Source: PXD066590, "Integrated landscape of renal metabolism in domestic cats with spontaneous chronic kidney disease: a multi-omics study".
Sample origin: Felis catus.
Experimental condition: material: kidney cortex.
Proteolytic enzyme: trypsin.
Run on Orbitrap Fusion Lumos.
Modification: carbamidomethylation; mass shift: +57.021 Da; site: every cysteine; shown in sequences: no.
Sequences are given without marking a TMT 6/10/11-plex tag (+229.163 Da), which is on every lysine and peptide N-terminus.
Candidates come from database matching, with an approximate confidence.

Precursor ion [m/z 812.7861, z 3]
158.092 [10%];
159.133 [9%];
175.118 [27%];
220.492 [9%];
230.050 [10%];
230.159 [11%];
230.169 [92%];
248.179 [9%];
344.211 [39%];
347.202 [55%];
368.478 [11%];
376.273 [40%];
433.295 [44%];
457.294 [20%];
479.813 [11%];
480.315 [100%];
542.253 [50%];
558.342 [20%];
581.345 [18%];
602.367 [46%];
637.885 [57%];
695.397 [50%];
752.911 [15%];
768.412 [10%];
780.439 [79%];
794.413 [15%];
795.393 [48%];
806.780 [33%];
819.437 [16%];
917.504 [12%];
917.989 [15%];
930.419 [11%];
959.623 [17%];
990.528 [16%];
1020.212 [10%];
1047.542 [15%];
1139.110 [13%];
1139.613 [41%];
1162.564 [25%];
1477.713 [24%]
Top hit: NLTSSSLN(+0.98)DISDKPEK
Probability: 0.99
Modifications: deamidation on N8
Monoisotopic mass: 2435.3364 Da
Precursor error: +0.0 ppm
Intensity explained: 57%
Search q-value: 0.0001
Source protein: Anion exchange protein (SLC4A4, A0ABI7XV37)
Position in protein: 319-334
Protein's organism: Felis catus
Precursor neutral mass: 2435.336 Da
Labelled peaks:
m/z 230.169: intact tag
m/z 344.211: b1
m/z 376.273: y1
m/z 457.294: b2
m/z 480.315: y4 2+
m/z 558.342: b3
m/z 581.345: y6 2+
m/z 602.367: y3
m/z 637.885: y7 2+
m/z 695.397: y8 2+
m/z 752.911: y9 2+
m/z 806.780: precursor-H2O 3+
m/z 819.437: b6
m/z 917.989: b13 2+
m/z 959.623: y4
m/z 990.528: y14 2+
m/z 1047.542: b8
m/z 1162.564: b9
m/z 1477.713: b12